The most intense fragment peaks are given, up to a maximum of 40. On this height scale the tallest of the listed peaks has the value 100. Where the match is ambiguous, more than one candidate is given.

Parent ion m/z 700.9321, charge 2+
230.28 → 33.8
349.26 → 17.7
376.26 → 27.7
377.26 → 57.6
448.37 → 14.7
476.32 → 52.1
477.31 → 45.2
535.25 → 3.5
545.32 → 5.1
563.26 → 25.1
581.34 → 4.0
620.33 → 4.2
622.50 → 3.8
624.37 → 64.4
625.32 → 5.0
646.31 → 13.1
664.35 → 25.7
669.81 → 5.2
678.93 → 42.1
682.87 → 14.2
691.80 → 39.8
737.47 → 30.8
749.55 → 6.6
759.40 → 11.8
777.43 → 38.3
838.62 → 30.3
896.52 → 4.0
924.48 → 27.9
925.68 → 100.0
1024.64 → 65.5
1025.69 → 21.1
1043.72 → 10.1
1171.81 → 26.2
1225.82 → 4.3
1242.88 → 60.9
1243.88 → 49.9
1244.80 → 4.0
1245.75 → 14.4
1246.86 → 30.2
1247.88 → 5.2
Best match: [+229.1629]-FVSTLFTK[+229.1629] (99%)
Calculated monoisotopic mass: 1399.8481 Da | Matched intensity: 66% | Backbone bonds with an ion: 7 of 7 | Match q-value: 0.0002 | Protein: Acyl-CoA-dependent ceramide synthase (PAPYR_3212, A0ABQ8UQK9) | Residues: 35-42 | Organism: Paratrimastix pyriformis | Measured neutral mass: 1399.850 Da | Stretches of unproven order: none
Interpreted peaks: 376.26 [y1] | 624.37 [y3] | 737.47 [y4] | 838.62 [y5] | 925.68 [y6] | 1024.64 [y7] | 377.26 [b1] | 476.32 [b2] | 563.26 [b3] | 664.35 [b4] | 777.43 [b5] | 924.48 [b6] | 545.32 [b3-H2O] | 646.31 [b4-H2O] | 759.40 [b5-H2O] | 349.26 [a1] | 448.37 [a2] | 535.25 [a3] | 749.55 [a5] | 896.52 [a6] | 691.80 [prec-H2O(2+)] | 625.32 [y3+i] | 1025.69 [y7+i]

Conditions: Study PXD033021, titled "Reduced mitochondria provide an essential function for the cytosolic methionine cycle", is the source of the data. organism=Paratrimastix pyriformis. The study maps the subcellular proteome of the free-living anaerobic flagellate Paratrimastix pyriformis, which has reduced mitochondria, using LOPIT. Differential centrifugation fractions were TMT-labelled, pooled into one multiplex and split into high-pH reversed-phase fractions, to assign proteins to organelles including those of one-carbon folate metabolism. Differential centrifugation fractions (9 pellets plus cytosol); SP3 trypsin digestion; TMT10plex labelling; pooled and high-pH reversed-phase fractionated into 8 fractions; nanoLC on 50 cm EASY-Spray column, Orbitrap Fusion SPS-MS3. Conditions of this sample: material: cells; tmt channels: differential centrifugation subcellular fractions (LOPIT). Proteins were cut into peptides with trypsin. Acquired on Orbitrap Fusion with CID. Expect fragment mass errors of up to 0.5 m/z.